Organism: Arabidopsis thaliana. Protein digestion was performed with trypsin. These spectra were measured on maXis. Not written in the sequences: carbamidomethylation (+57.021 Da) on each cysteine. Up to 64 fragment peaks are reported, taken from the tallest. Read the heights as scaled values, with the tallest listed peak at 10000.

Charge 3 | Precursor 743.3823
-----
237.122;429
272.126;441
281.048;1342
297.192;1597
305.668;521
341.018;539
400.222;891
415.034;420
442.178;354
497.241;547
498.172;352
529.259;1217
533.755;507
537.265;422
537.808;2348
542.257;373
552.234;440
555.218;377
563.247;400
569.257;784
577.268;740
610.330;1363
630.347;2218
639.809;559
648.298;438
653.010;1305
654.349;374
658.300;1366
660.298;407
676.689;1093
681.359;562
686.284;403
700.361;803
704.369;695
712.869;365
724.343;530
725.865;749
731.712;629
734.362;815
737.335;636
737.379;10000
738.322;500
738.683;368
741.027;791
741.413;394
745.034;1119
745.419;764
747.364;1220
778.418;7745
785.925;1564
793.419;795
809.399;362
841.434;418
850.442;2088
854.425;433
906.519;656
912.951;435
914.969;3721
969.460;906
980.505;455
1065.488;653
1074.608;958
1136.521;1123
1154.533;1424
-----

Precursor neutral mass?
Neutral mass: 2227.125 Da; formula: (m/z − 1.00728) × 3.

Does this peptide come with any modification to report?
Modifications to report: none.

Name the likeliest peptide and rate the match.
  EAAKEEPVDNAPAKPAPSGPPR	secure

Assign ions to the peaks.
y6 = 610.330, y6^2 = 305.668, y7 = 681.359, y8 = 778.418, y9 = 906.519, y11 = 1074.608, y11^2 = 537.808, y13^2 = 630.347, y16^2 = 785.925, y17^2 = 850.442, y18^2 = 914.969, y19^3 = 653.010, y20^3 = 676.689, b3 = 272.126, b4 = 400.222, b5 = 529.259, b6 = 658.300, b8 = 854.425, b9 = 969.460, b10^2 = 542.257, b11 = 1154.533, b14^2 = 725.865, y17-18^2 = 841.434, b7-18 = 737.335, b7-17 = 738.322, b10-18 = 1065.488, b11-18 = 1136.521, b11-17^2 = 569.257, parent-18^3 = 737.379, internal-PAK = 297.192